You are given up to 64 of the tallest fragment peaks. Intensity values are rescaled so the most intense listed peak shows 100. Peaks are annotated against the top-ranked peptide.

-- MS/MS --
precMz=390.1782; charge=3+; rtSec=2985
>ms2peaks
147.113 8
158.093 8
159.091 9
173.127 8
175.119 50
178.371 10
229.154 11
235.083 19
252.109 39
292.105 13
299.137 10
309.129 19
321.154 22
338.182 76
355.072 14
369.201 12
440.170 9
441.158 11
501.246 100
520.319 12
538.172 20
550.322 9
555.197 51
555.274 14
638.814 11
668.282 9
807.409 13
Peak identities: 158.093 y1-17; 175.119 y1; 235.083 b2-17; 252.109 b2; 292.105 b3-17; 309.129 b3; 321.154 y2-17; 338.182 y2; 440.170 b4; 441.158 int HGMD; 501.246 y3; 538.172 b5-17; 555.197 b5; 668.282 b6
Interpretation: NHGMDIYYR
Assignment confidence: firm
Competing matches: nothing close
Modified residues: none
Calculated monoisotopic mass: 1167.5131 Da
Precursor error: -0.3 ppm
Intensity explained: 76%
Order not fixed by the main ion series: N1-H2

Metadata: The sample was taken from Arabidopsis thaliana. The peptides come from proteins digested with trypsin.